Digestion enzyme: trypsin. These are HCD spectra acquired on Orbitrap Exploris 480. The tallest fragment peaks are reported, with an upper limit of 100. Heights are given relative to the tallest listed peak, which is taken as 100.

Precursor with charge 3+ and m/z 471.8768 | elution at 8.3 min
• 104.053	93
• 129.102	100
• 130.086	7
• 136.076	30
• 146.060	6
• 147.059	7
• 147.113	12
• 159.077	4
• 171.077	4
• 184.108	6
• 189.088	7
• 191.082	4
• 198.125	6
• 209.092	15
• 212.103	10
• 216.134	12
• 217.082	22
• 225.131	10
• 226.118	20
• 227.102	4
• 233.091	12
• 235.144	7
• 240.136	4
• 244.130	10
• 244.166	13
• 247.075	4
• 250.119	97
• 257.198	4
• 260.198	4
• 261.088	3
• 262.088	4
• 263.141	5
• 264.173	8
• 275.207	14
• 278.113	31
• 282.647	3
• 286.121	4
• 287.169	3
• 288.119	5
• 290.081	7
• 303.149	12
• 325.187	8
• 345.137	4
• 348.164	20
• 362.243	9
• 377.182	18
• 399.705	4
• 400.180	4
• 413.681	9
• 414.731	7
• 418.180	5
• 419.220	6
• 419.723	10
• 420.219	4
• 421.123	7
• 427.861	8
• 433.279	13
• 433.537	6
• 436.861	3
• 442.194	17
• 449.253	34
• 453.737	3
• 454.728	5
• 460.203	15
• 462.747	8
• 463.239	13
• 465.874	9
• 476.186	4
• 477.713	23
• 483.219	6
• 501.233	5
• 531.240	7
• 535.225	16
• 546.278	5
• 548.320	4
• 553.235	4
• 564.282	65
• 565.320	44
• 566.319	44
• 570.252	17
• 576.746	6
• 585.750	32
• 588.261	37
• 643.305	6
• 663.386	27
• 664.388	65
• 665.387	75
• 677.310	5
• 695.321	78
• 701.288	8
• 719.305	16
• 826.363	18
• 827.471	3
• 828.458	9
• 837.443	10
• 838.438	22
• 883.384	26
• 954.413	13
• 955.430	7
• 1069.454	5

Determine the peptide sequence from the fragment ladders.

The precursor appears at m/z 471.8768 with charge 3+; its neutral mass is 1412.609 Da.

y series, C-terminal end first, starting from the mass of water plus a proton (19.018):
y1 147.113: +128.095 = K
y2 275.207: +128.094 = K
y 449.253: +174.046 = a gap that could be A + C, or S + S
y 564.282: +115.029 = D
y 695.321: +131.039 = M
y 826.363: +131.042 = M
y 883.384: +57.021 = G
y 954.413: +71.029 = A
y 1069.454: +115.041 = D
Intact peptide (MH+) less the final y ion: 344.16 = a gap that this step does not resolve

b series, N-terminal end first, starting from the mass of a proton (1.007):
b2 244.130: +243.123 = a gap that could be D + K, or R + S
b4 460.203: +216.073 = a gap that could be D + T, or E + S
b5 531.240: +71.037 = A
b6 588.261: +57.021 = G
b7 719.305: +131.044 = M

Across the two ladders, b 244.130 to the complement of y 1069.454: 101.04 = T

So far the sequence reads [243.123]TDAGMMD[174.046]KK, with masses in place of the unread parts.

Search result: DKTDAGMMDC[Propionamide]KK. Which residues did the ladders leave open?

- DK: calculated 243.122, observed 243.123
- C[Propionamide]: calculated 174.046, observed 174.046
The whole peptide comes to 1412.610 Da, against 1412.609 measured.

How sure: strong, 90%
Labelled peaks:
104.053 → M immonium
129.102 → y1-H2O
130.086 → y1-NH3
147.113 → y1
189.088 → internal TD-CO
216.134 → a2
217.082 → internal TD
225.131 → y3^2
226.118 → b2-H2O
227.102 → b2-NH3
244.130 → b2
247.075 → internal MD
257.198 → y2-H2O
275.207 → y2
282.647 → y4^2
286.121 → b6-NH3^2
288.119 → internal TDA
290.081 → internal DC[Propionamide]
303.149 → internal C[Propionamide]K
348.164 → y5^2
413.681 → y6^2
421.123 → internal MDC[Propionamide]
433.537 → y11^3
442.194 → y7^2
449.253 → y3
460.203 → b4
465.874 → p-H2O^3
477.713 → y8^2
531.240 → b5
535.225 → y9^2
546.278 → y4-H2O
564.282 → y4
570.252 → b6-H2O
576.746 → y10-H2O^2
585.750 → y10^2
588.261 → b6
677.310 → y5-H2O
695.321 → y5
701.288 → b7-H2O
719.305 → b7
826.363 → y6
883.384 → y7
954.413 → y8
1069.454 → y9